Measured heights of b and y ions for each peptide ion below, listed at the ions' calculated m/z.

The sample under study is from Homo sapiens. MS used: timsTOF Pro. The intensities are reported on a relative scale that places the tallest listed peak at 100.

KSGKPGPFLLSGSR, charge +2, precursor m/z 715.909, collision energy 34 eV
401.25 71 b4
632.37 97 y6
652.38 34 b7
933.52 100 y9
1030.57 41 y10

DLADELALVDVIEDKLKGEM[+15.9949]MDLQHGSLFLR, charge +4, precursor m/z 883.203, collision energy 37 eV
415.18 58 b4
544.22 30 b5
548.36 80 y4
593.32 50 y10 2+
657.31 100 b6
692.41 83 y6
825.39 14 y14 2+
957.53 74 y8
1267.68 32 b12
1295.65 30 y22 2+
1345.19 71 y23 2+

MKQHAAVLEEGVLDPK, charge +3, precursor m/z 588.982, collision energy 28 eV
244.17 45 y2
383.71 36 b7 2+
525.26 62 b4
596.30 33 b5
628.37 53 y6
667.33 85 b6
757.41 69 y7
761.39 100 b14 2+
879.49 18 b8
886.45 84 y8

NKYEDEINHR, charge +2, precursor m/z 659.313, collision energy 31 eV
312.18 98 y2
406.21 72 b3
426.22 34 y3
535.25 62 b4
539.30 15 y4
650.28 80 b5
668.35 36 y5
779.32 95 b6
783.37 77 y6
892.40 100 b7
912.42 41 y7
1075.48 16 y8
1143.51 79 b9
1203.58 30 y9

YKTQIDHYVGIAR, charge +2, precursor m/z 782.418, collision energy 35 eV
393.21 90 b3
521.27 51 b4
634.36 100 b5
678.39 54 y6
749.38 28 b6
815.45 58 y7
886.44 37 b7
930.48 98 y8
1043.56 54 y9
1049.51 91 b8
1148.57 76 b9
1171.62 33 y10
1272.67 57 y11
1389.72 27 b12

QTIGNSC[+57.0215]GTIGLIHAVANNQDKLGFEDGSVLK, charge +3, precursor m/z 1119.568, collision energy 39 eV
503.32 56 y5
601.29 12 b6
618.35 24 y6
1078.06 67 y20 2+
1083.02 58 b21 2+
1163.11 37 y22 2+
1192.66 27 y11
1219.66 100 y23 2+

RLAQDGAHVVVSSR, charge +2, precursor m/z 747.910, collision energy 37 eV
262.15 26 y2
469.29 100 b4
547.32 66 y5
584.32 49 b5
712.37 22 b7
783.45 51 y7
849.43 10 b8
854.48 20 y8
911.51 40 y9
1047.57 45 b10
1225.63 29 y12
1320.70 10 b13
1338.71 51 y13

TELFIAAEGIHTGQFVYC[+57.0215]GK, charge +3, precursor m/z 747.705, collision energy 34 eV
204.13 50 y2
231.10 80 b2
344.18 100 b3
364.16 72 y3
491.25 47 b4
527.23 32 y4
598.78 65 y10 2+
604.33 49 b5
626.30 40 y5
655.32 45 y11 2+
675.37 21 b6
683.83 42 y12 2+
748.35 45 y13 2+
783.87 58 y14 2+
819.39 59 y15 2+
875.45 66 b8
875.93 48 y16 2+
949.47 77 y17 2+
958.45 39 y8
1006.01 97 y18 2+
1059.49 60 y9
1196.55 19 y10
1309.64 41 y11
1366.66 32 y12

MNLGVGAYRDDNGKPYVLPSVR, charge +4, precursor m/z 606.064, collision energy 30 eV
246.09 21 b2
359.17 21 b3
458.27 54 y4
465.77 82 y8 2+
571.36 25 y5
670.42 100 y6
808.43 23 y14 2+
833.49 46 y7
930.54 65 y8
953.99 24 y17 2+
1032.04 60 y19 2+
1077.51 30 b10

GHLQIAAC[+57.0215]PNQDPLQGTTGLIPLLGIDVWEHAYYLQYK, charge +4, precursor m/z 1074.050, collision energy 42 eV
438.23 57 y3
549.31 93 b5
607.80 90 y9 2+
620.35 11 b6
691.39 100 b7
851.42 70 b8
1093.55 34 b21 2+
1305.60 38 b12
1325.70 19 y23 2+
1389.73 20 y24 2+

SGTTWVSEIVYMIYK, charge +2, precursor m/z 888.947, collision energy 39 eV
310.18 31 y2
347.16 35 b4
423.26 21 y3
533.24 57 b5
554.30 77 y4
632.30 56 b6
717.36 11 y5
719.34 30 b7
816.43 100 y6
848.38 42 b8
929.52 48 y7
961.46 23 b9
1058.56 65 y8
1060.53 31 b10
1145.59 68 y9
1223.59 53 b11
1244.66 77 y10
1430.74 60 y11
1531.79 38 y12
1630.78 41 b14